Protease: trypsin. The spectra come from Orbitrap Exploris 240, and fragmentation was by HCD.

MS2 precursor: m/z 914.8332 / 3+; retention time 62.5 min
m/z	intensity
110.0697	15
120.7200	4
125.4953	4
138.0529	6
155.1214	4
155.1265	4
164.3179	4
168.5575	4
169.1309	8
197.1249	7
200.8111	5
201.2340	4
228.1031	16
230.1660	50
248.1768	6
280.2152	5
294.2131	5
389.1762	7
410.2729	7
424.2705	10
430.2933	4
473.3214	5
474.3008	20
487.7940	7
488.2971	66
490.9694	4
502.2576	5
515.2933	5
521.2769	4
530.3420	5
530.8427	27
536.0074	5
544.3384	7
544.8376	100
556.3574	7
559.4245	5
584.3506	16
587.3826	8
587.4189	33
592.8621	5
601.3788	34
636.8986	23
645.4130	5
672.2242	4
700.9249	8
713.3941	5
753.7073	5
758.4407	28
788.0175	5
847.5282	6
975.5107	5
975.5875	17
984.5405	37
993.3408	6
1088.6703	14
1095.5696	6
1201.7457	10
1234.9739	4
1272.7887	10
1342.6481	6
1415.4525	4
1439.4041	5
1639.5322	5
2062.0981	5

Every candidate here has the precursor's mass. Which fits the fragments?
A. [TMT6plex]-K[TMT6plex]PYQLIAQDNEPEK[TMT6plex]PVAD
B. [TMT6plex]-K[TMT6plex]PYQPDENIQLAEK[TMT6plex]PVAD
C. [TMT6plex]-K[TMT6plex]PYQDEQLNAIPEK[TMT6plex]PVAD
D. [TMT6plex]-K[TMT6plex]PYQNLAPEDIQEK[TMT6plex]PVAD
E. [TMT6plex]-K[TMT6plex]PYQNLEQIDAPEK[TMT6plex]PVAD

Select A ([TMT6plex]-K[TMT6plex]PYQLIAQDNEPEK[TMT6plex]PVAD). The number of matched b and y ions is 15 for A, 6 for B, 7 for C, 6 for D and 7 for E.

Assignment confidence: 0.99
Annotated peaks: 169.13 = int(PV-CO), 197.12 = int(PV), 230.17 = whole tag, 294.21 = b1^2+, 389.18 = int(PYQ), 424.27 = b3^2+, 488.30 = b4^2+, 502.26 = int(PYQL), 544.84 = b5^2+, 559.42 = a1, 584.35 = int(PEK[TMT6plex]), 587.42 = b1, 592.86 = b6-NH3^2+, 601.38 = b6^2+, 636.90 = b7^2+, 700.92 = b8^2+, 713.39 = int(EPEK[TMT6plex]), 758.44 = b9^2+, 847.53 = b3, 975.59 = b4, 984.54 = y7, 1088.67 = b5, 1095.57 = y8-H2O, 1201.75 = b6, 1272.79 = b7, 1342.65 = y10